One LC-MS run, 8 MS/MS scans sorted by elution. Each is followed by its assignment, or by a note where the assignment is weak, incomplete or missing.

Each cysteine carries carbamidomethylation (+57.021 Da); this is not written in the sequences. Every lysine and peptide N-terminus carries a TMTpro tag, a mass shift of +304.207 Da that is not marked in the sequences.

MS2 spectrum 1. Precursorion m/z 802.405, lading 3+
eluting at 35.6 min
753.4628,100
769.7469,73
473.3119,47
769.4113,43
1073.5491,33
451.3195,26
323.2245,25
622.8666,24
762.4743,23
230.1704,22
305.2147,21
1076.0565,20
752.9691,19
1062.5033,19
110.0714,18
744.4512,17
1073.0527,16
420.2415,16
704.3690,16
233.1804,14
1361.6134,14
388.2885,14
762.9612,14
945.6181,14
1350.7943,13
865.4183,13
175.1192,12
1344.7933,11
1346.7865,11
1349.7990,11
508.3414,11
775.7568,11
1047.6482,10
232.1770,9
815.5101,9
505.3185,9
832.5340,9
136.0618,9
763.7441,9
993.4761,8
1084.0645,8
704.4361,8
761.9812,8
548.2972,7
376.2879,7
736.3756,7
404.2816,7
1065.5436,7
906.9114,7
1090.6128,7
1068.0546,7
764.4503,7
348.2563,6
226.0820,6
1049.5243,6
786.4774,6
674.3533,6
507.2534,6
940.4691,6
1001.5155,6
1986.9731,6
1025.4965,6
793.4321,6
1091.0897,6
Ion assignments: 451.3195 [y1 +K], 832.5340 [y4 +PQR], 945.6181 [y5 +L], 473.3119 [y5^2+], 622.8666 [y8^2+ +PSD], 420.2415 [b1 +D], 548.2972 [b2 +Q], 736.3756 [b4 +ST], 865.4183 [b5 +E], 993.4761 [b6 +Q], 815.5101 [y4-17], 1062.5033 [b7-98], 1361.6134 [b10-98], 769.4113 [prec-98^3+], 305.2147 [whole tag], 769.7469 [prec-98^3+ isotope]
Putative peptide: DQSTEQS(ph)PSDLPQRK isolated at M+1 (98%)
Modifications: phosphorylation on S7; Formula: C85[13C]14H165N24[15N]4O38P

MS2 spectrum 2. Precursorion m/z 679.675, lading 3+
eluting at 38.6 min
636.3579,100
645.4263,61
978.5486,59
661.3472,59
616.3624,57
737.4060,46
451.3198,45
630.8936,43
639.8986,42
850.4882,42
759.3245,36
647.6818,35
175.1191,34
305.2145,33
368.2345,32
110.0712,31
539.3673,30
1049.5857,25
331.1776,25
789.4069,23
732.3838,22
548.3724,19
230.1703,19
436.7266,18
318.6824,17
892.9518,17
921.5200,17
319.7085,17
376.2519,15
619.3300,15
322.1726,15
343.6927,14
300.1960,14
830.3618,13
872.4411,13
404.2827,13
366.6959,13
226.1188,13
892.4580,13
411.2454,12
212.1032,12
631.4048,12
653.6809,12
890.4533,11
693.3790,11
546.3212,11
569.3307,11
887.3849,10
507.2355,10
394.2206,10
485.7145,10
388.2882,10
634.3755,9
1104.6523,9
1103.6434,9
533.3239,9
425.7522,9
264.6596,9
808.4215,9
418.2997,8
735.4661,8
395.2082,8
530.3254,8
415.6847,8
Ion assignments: 175.1191 [y1 +R], 411.2454 [y3 +HV], 636.3579 [y5 +PQ], 318.6824 [y5^2+], 737.4060 [y6 +T], 850.4882 [y7 +L], 425.7522 [y7^2+], 921.5200 [y8 +A], 978.5486 [y9 +G], 1049.5857 [y10 +A], 376.2519 [b1 +A], 759.3245 [b4 +S(ph)TD], 830.3618 [b5 +A], 887.3849 [b6 +G], 394.2206 [y3-17], 619.3300 [y5-17], 546.3212 [b3-98], 661.3472 [b4-98], 732.3838 [b5-98], 789.4069 [b6-98], 890.4533 [b7-98], 226.1188 [int(PQ)], 110.0712 [imm. H], 305.2145 [whole tag]
Putative peptide: AS(ph)TDAGTAGALTPQHVR (70%) / AST(ph)DAGTAGALTPQHVR (30%)
The site of the modification is ambiguous.

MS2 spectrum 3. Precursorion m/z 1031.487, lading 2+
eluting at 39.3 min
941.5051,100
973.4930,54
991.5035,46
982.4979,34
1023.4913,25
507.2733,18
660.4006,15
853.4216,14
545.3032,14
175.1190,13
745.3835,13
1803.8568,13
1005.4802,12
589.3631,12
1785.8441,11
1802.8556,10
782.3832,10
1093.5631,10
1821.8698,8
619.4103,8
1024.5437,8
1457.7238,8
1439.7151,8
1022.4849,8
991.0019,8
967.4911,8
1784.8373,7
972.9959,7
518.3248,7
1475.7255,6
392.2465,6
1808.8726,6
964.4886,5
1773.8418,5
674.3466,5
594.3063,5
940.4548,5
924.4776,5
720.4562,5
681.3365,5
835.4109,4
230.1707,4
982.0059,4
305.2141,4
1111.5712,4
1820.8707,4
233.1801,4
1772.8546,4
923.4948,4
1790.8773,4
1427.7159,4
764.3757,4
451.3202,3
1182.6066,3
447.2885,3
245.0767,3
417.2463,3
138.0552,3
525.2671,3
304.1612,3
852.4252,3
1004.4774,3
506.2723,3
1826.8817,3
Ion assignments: 175.1190 [y1 +R], 304.1612 [y2 +E], 417.2463 [y3 +I], 545.3032 [y4 +Q], 674.3466 [y5 +E], 745.3835 [y6 +A], 941.5051 [y8 +PV], 392.2465 [b1 +S], 507.2733 [b2 +D], 594.3063 [b3 +S], 681.3365 [b4 +S], 782.3832 [b5 +T], 853.4216 [b6 +A], 940.4548 [b7 +S], 923.4948 [y8-18], 924.4776 [y8-17], 1024.5437 [y9-98], 1111.5712 [y10-98], 1182.6066 [y11-98], 1457.7238 [y14-98], 764.3757 [b5-18], 835.4109 [b6-18], 1023.4913 [b8-98], 982.4979 [prec-98^2+], 1022.4849 [prec-18^2+], 525.2671 [int(PVAEQ)], 305.2141 [whole tag]
Putative peptide: SDSSTAST(ph)PVAEQIER (99%)
Modifications: phosphorylation on T8; Formula: C75[13C]7H138N21[15N]2O36P

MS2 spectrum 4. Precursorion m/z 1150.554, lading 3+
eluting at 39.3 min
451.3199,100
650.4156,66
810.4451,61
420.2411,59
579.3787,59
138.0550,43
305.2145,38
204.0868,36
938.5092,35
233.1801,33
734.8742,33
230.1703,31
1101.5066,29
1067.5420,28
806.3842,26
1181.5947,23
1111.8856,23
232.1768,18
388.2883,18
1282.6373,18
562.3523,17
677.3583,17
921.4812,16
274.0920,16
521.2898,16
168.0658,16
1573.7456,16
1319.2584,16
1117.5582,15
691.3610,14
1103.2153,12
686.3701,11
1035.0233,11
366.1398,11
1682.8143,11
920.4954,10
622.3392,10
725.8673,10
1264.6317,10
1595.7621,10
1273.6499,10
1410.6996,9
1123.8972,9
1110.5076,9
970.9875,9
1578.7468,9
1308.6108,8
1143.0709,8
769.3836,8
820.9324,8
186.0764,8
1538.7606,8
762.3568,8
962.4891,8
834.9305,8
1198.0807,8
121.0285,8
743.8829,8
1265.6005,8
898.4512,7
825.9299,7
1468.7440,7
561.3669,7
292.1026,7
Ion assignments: 451.3199 [y1 +K], 579.3787 [y2 +Q], 650.4156 [y3 +A], 810.4451 [y4 +C], 938.5092 [y5 +Q], 1067.5420 [y6 +E], 1181.5947 [y7 +N], 1282.6373 [y8 +T], 1410.6996 [y9 +Q], 1538.7606 [y10 +Q], 1682.8143 [y12 +GS], 898.4512 [y13^2+ +L], 420.2411 [b1 +D], 521.2898 [b2 +T], 622.3392 [b3 +T], 561.3669 [y2-18], 562.3523 [y2-17], 921.4812 [y5-17], 1264.6317 [y8-18], 1265.6005 [y8-17], 691.3610 [b4-98], 806.3842 [b5-98], 677.3583 [b7-98^2+], 1468.7440 [b8-98], 734.8742 [b8-98^2+], 834.9305 [b10-98^2+], 970.9875 [b13-98^2+], 1035.0233 [b14-98^2+], 1117.5582 [prec-98^3+], 305.2145 [whole tag]
Putative peptide: DTTS(ph)DKDDSLGSQQTNEQCAQK isolated at M+1 (90%) / DTTSDKDDS(ph)LGSQQTNEQCAQK isolated at M+1 (5%)
The site of the modification is ambiguous.
Modifications: phosphorylation on S4; Formula: C118[13C]21H230N33[15N]6O57PS

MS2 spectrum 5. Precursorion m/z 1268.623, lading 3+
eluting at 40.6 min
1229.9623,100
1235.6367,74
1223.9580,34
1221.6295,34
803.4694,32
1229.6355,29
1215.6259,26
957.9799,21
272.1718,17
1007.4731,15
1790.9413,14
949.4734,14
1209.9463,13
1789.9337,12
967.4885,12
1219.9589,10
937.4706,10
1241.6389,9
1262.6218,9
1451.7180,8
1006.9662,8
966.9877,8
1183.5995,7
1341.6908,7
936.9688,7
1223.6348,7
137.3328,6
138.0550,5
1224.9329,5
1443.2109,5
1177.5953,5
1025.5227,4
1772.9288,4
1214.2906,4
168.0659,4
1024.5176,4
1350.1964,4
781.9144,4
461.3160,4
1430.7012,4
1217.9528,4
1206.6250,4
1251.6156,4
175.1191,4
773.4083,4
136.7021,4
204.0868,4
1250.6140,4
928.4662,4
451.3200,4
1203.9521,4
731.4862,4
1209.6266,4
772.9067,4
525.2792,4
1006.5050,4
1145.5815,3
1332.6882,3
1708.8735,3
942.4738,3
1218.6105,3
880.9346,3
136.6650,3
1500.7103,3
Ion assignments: 175.1191 [y1 +R], 272.1718 [y2 +P], 967.4885 [y10], 1024.5176 [y11 +G], 1250.6140 [y13 +PE], 781.9144 [y15^2+ +RR], 1006.9662 [y19^2+], 461.3160 [b1 +R], 803.4694 [b4 +VQD], 1789.9337 [b15], 1007.4731 [b17^2+ +S(ph)G], 525.2792 [y5-18], 1006.5050 [y11-18], 772.9067 [y15-18^2+], 957.9799 [y19-98^2+], 773.4083 [y15-18^2+ isotope], 1025.5227 [y11 isotope], 1251.6156 [y13 isotope], 1790.9413 [b15 isotope]
Putative peptide: RVQDLSAGGQGSLTDS(ph)GPERRPEGPGAQAPSSPR isolated at M+2 (70%) / RVQDLSAGGQGSLTDSGPERRPEGPGAQAPSS(ph)PR isolated at M+2 (15%) / other (15%)
The site of the modification is ambiguous.

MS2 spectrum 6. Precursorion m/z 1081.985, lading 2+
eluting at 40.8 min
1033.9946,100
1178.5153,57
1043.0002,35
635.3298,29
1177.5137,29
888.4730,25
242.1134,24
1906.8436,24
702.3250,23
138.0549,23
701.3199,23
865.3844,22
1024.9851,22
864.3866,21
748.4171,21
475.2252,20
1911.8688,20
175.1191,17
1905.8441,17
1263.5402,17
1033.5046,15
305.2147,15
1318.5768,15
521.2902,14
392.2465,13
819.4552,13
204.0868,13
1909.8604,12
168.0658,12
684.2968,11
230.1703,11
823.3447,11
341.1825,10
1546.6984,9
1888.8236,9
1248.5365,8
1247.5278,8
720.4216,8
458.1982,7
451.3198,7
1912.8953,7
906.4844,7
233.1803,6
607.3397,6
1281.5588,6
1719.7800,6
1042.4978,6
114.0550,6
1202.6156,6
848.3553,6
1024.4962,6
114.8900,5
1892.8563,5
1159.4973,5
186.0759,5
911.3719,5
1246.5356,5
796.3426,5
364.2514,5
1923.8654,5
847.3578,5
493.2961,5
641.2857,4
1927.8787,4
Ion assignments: 175.1191 [y1 +R], 475.2252 [y4 +NGE], 701.3199 [y6 +PE], 864.3866 [y7 +Y], 1177.5137 [y10 +PSE], 392.2465 [b1 +S], 521.2902 [b2 +E], 635.3298 [b3 +N], 748.4171 [b4 +L], 819.4552 [b5 +A], 458.1982 [y4-17], 684.2968 [y6-17], 847.3578 [y7-17], 1159.4973 [y10-18], 1246.5356 [y11-98], 888.4730 [b6-98], 1281.5588 [b9-18], 364.2514 [a1], 493.2961 [a2], 607.3397 [a3], 720.4216 [a4], 305.2147 [whole tag], 865.3844 [y7 isotope]
Putative peptide: SENLAS(ph)PSEYPENGER (95%) / SENLASPS(ph)EYPENGER (5%)
The site of the modification is ambiguous.
Modifications: phosphorylation on S6; Formula: C81[13C]7H137N22[15N]2O37P

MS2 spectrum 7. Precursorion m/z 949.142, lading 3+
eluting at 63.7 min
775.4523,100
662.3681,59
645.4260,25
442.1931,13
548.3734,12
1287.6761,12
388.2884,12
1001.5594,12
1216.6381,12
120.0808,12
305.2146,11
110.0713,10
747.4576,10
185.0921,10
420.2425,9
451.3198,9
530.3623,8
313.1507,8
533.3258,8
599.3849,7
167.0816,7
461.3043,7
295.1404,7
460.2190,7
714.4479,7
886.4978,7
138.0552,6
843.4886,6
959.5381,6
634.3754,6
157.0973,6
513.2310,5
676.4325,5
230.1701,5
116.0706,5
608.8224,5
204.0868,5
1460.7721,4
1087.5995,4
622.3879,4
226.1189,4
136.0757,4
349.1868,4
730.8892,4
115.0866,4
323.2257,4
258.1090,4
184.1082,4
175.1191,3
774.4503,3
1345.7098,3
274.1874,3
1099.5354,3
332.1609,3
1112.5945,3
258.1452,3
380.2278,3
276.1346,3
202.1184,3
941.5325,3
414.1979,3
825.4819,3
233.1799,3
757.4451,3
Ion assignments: 116.0706 [y1 +P], 548.3734 [y2 +K], 645.4260 [y3 +P], 1099.5354 [y7], 420.2425 [b1 +D], 533.3258 [b2 +L], 662.3681 [b3 +E], 775.4523 [b4 +L], 959.5381 [b6 +PS], 1087.5995 [b7 +Q], 1216.6381 [b8 +E], 1287.6761 [b9 +A], 530.3623 [y2-18], 714.4479 [y4-98], 843.4886 [y5-98], 1001.5594 [y7-98], 1460.7721 [y11-98], 730.8892 [y11-98^2+], 757.4451 [b4-18], 941.5325 [b6-18], 634.3754 [a3], 747.4576 [a4], 157.0973 [int(PS-28)], 167.0816 [int(PS-18)], 185.0921 [int(PS)], 258.1090 [int(QE)], 276.1346 [int(FQ)], 295.1404 [int(PSQ-18)], 313.1507 [int(PSQ)], 332.1609 [int(PSF)], 442.1931 [int(PSQE)], 460.2190 [int(PSFQ)], 513.2310 [int(PSQEA)], 120.0808 [imm. F], 305.2146 [whole tag]
Putative peptide: DLELPSQEAPSFQGTES(ph)PKP (98%)
Modifications: phosphorylation on S17; Formula: C110[13C]14H196N25[15N]4O44P

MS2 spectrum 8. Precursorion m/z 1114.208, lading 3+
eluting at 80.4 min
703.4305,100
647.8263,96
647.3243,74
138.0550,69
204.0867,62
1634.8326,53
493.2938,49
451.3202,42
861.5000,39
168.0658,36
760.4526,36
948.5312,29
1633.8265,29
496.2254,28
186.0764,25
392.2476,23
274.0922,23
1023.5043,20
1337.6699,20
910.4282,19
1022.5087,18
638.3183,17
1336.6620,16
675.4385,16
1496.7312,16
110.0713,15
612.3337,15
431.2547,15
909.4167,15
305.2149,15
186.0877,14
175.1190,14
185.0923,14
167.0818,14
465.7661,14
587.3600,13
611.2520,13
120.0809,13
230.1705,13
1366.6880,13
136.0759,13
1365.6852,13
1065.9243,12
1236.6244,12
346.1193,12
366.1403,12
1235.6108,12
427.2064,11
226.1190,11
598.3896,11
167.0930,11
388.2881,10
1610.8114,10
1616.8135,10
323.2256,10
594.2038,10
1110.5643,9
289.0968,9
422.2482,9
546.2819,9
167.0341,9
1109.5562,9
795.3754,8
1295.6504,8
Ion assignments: 175.1190 [y1 +R], 427.2064 [y3 +HD], 594.2038 [y4 +S(ph)], 392.2476 [b1 +S], 493.2938 [b2 +T], 703.4305 [b4 +PI], 760.4526 [b5 +G], 861.5000 [b6 +T], 948.5312 [b7 +S], 1236.6244 [b9 +CQ], 496.2254 [y4-98], 611.2520 [y5-98], 795.3754 [y7-98], 909.4167 [y8-98], 1022.5087 [y9-98], 1235.6108 [y11-98], 1336.6620 [y12-98], 1633.8265 [y15-98], 675.4385 [a4], 346.1193 [int(CQG)], 612.3337 [int(PSITNV)], 110.0713 [imm. H], 305.2149 [whole tag], 910.4282 [y8-98 isotope], 1023.5043 [y9-98 isotope], 1337.6699 [y12-98 isotope], 1634.8326 [y15-98 isotope]
Putative peptide: STPIGTSCQGAMLPSITNVINLADS(ph)HDR isolated at M+1 (99%)
Modifications: phosphorylation on S25; Formula: C130[13C]7H229N38[15N]2O50PS2

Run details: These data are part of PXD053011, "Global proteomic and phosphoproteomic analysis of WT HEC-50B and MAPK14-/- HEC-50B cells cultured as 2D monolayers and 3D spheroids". Taxon: Homo sapiens. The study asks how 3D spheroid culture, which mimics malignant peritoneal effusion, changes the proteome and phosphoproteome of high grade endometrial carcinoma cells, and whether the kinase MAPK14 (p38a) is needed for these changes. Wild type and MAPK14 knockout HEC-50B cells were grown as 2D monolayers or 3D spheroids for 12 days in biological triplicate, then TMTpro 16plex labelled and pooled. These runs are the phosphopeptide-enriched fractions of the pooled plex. Sample conditions: strain: HEC-50B; material: cells; time: 12 days culture; extract: phosphopeptides (Fe-NTA enrichment); mixed conditions: wild type and MAPK14 knockout, 2D monolayer and 3D spheroid; fraction: 2. Digested with trypsin. Spectra were acquired by HCD fragmentation; the instrument was Orbitrap Exploris 480.